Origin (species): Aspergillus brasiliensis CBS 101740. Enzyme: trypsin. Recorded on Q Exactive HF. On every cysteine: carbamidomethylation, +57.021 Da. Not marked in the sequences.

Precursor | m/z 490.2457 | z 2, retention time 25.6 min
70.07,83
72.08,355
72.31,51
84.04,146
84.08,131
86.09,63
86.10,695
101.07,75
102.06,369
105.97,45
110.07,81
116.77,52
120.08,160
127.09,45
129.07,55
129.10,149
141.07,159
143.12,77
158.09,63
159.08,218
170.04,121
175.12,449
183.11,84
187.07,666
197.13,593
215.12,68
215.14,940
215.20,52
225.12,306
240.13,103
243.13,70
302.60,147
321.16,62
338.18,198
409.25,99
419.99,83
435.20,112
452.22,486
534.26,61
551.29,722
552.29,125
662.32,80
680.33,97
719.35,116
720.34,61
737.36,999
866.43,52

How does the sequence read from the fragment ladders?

Precursor m/z = 490.2457, charge = 2+, neutral mass = 978.477 Da.

y series | from C-terminus | start H2O + H+ (19.018):
y1 175.12: +156.10 = R
y2 338.18: +163.06 = Y
y3 452.22: +114.04 = N
y4 551.29: +99.07 = V
y5 680.33: +129.04 = E
y6 737.36: +57.03 = G
Last y -> MH+ (whole peptide): 242.12 = perhaps E + L/I, or K + N (order unknown)

So far the sequence reads [242.12 Da]GEVNYR, with masses in place of the unread parts.

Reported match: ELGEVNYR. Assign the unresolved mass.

EL accounts for the 242.12 gap (calc. 242.127).
The whole peptide comes to 978.477 Da, against 978.477 measured.

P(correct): 0.99
Fragment annotation:
72.08 → V immonium
84.04 → E-H2O immonium
86.10 → L/I immonium
102.06 → a1
158.09 → y1-NH3
159.08 → GE-CO internal
175.12 → y1
187.07 → GE internal
215.14 → a2
225.12 → b2-H2O
243.13 → b2
321.16 → y2-NH3
338.18 → y2
435.20 → y3-NH3
452.22 → y3
534.26 → y4-NH3
551.29 → y4
662.32 → y5-H2O
680.33 → y5
719.35 → y6-H2O
737.36 → y6